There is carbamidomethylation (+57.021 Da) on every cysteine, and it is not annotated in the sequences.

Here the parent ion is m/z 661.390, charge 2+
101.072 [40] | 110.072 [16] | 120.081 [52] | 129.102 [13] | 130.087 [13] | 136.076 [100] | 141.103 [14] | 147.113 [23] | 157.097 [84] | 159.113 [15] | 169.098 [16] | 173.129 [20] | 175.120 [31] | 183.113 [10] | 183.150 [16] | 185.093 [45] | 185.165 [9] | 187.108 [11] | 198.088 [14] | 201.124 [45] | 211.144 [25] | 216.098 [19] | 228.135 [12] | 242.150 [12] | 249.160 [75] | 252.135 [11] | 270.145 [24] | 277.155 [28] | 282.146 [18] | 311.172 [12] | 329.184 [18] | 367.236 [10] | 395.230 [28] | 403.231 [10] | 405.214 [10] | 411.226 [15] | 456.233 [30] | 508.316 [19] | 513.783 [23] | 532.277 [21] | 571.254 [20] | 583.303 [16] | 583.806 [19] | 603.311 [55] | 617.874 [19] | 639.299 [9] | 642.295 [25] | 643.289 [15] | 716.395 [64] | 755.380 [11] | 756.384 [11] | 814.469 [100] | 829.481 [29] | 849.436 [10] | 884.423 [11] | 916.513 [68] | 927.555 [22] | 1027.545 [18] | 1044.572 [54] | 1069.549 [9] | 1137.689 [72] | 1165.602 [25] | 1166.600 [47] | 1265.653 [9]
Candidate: SPPIIPTLDQLK, 0.99
Mods: none
Elemental formula: C61H104N14O18
Matched intensity: 36%
Protein: Mitochondrial poly(A) polymerase (MTPAP, F1NBW0)
Position in protein: 386-397
Species: Gallus gallus
Neutral mass: 1320.765 Da
Order not fixed by the main ion series: P6-L11
What each peak is: [(814.47, "y_7+"), (157.10, "a_2+"), (1137.69, "y_10+"), (916.51, "b_9-H2O+"), (1044.57, "b_10-H2O+"), (185.09, "b_2+"), (101.07, "imm(Q)"), (395.23, "b_4+"), (147.11, "y_1+"), (927.56, "y_8+"), (508.32, "b_5+"), (617.87, "y_11++"), (282.15, "b_3+"), (129.10, "y_1-H2O+"), (130.09, "y_1-NH3+"), (367.24, "a_4+")]

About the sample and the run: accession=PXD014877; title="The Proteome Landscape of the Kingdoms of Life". Sample conditions: organism: Gallus gallus; fraction: high-pH fraction 7. The protease used was trypsin. The instrument was Q Exactive, and the fragmentation method was HCD.